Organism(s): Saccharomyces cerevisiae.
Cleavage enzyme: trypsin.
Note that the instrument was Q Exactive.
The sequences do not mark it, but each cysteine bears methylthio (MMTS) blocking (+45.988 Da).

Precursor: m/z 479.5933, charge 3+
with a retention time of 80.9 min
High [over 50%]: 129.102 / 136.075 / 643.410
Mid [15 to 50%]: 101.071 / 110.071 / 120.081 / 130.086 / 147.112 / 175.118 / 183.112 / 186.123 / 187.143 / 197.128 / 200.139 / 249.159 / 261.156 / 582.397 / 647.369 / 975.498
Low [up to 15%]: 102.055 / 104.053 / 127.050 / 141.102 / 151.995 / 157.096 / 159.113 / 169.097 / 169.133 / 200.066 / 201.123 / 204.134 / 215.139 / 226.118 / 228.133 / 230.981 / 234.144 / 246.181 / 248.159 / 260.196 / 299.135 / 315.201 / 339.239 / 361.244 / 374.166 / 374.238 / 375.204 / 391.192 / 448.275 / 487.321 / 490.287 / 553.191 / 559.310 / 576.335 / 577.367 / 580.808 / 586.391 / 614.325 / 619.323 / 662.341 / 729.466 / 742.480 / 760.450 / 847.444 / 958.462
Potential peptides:
  LYGKQDIEELTK 99%
Mods: none; Theoretical neutral mass: 1435.7559 Da; Precursor mass error: +1.5 ppm; Matched intensity: 40%; Protein: Vacuolar protein sorting-associated protein 1 (VPS1, P21576); Precursor neutral mass: 1435.758 Da; Order taken from the database: G3-K4, D6-I7
What each peak is:
  101.07 imm Q
  102.06 imm E
  129.10 y1-H2O
  130.09 y1-NH3
  136.08 imm Y
  147.11 y1
  248.16 y2
  249.16 a2
  361.24 y3
  490.29 y4
  580.81 y10++
  619.32 y5
  662.34 y11++
  847.44 y7
  958.46 y8-NH3
  975.50 y8